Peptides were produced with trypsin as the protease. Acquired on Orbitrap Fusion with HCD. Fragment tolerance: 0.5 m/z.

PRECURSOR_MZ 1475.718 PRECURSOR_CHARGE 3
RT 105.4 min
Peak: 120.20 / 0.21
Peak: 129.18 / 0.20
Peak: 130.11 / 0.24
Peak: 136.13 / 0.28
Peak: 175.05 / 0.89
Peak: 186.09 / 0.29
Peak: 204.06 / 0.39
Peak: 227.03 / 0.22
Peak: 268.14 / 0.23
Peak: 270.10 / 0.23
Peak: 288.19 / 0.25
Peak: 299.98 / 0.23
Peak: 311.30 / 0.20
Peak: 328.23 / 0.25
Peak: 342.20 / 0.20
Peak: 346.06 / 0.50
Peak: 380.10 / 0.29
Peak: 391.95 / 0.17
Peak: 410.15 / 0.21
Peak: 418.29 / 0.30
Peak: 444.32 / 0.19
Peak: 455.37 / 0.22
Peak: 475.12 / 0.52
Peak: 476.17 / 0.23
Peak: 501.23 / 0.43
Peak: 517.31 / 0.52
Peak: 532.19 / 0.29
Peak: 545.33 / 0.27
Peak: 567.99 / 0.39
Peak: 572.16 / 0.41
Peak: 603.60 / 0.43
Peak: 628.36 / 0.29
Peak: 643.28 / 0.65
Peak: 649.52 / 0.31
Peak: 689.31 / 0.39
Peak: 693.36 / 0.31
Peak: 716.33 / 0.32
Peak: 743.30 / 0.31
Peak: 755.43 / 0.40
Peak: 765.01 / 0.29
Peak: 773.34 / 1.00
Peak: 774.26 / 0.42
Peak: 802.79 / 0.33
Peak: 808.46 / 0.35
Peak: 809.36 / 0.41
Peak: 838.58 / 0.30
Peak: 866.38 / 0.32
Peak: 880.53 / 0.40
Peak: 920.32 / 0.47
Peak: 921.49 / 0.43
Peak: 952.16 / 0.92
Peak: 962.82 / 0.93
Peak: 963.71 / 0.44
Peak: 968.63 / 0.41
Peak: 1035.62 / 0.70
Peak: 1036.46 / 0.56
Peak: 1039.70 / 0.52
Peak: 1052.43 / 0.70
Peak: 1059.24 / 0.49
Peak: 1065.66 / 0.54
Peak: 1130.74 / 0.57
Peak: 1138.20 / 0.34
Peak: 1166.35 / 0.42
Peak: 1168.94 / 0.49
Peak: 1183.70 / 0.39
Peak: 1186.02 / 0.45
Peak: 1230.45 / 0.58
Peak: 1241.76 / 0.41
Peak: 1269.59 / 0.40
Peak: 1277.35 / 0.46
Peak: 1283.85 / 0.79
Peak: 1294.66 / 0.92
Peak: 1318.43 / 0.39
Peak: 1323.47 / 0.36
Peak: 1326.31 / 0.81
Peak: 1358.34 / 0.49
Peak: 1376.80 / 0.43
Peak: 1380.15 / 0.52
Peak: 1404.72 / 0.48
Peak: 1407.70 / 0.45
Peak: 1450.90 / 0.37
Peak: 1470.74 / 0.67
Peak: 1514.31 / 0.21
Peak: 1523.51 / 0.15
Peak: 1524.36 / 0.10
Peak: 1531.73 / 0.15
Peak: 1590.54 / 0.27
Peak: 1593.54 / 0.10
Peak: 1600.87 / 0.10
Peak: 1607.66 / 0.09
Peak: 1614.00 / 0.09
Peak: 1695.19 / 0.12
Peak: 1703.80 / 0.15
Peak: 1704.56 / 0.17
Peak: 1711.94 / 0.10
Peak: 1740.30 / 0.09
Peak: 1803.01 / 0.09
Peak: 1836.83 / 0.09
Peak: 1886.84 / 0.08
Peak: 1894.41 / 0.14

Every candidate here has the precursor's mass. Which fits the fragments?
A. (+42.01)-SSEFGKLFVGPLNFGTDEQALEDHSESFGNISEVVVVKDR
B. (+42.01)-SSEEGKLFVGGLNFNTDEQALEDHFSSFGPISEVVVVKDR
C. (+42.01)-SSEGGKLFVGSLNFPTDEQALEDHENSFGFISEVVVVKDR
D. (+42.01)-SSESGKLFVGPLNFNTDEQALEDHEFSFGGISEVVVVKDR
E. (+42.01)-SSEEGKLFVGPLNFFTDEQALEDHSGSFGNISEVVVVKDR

Select B ((+42.01)-SSEEGKLFVGGLNFNTDEQALEDHFSSFGPISEVVVVKDR).

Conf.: 0.99
Peaks accounted for: 175.05 (y1) | 418.29 (y3) | 517.31 (y4) | 649.52 (y12 2+) | 1531.73 (y14) | 952.16 (y17 2+) | 1130.74 (y20 2+) | 1166.35 (y21 2+) | 1230.45 (y22 2+) | 1294.66 (y23 2+) | 1590.54 (y28 2+) | 1703.80 (y31 2+) | 130.11 (b1) | 346.06 (b3) | 475.12 (b4) | 532.19 (b5) | 773.34 (b7) | 920.32 (b8) | 1593.54 (b29 2+) | 1600.87 (y15-H2O) | 120.20 (immonium F) | 774.26 (b7 isotope)